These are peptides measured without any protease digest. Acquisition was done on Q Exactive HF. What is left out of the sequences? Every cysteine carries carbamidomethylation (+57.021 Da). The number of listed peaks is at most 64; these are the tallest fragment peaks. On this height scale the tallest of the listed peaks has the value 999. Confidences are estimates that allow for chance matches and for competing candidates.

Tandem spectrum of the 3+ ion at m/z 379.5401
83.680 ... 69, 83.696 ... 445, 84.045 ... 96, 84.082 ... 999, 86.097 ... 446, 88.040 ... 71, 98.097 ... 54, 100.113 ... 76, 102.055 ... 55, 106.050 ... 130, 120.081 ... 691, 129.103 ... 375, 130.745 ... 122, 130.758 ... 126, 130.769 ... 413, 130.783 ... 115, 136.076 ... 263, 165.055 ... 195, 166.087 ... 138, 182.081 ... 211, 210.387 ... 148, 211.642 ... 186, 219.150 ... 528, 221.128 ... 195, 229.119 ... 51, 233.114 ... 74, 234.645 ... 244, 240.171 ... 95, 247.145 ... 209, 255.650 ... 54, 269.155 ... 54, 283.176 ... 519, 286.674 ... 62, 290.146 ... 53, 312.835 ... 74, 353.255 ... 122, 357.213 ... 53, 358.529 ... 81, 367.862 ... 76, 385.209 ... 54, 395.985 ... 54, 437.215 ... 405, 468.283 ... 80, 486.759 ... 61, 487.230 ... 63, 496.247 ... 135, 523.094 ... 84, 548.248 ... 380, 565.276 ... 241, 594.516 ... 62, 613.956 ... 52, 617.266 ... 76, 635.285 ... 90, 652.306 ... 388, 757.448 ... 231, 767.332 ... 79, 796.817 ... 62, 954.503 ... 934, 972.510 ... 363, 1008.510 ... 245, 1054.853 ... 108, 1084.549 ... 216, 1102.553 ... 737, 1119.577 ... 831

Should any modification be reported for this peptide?
Nope.

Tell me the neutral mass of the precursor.
Evaluating 3 × (m/z − 1.00728) gives 1135.598 Da.

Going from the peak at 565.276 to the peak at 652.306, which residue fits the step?
The observed gap, 87.030, agrees with the residue mass of serine (S), 87.032.

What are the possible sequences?
KKIDSQRDF (prob. 99%)

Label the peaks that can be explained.
84.045 = imm. Q-NH3; 84.082 = imm. K-NH3; 86.097 = imm. L/I; 88.040 = imm. D; 120.081 = imm. F; 129.103 = b2²⁺; 166.087 = y1; 234.645 = b4-NH3²⁺; 240.171 = b2-NH3; 286.674 = b5²⁺; 353.255 = b3-NH3; 357.213 = int. KID; 437.215 = y3; 468.283 = b4-NH3; 487.230 = int. DSQR; 496.247 = y8-NH3²⁺; 548.248 = y4-NH3; 565.276 = y4; 635.285 = y5-NH3; 652.306 = y5; 767.332 = y6; 954.503 = b8-NH3; 1008.510 = y8

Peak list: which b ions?
b2 and b5.

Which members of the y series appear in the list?
y1, y3, y4, y5, y6 and y8.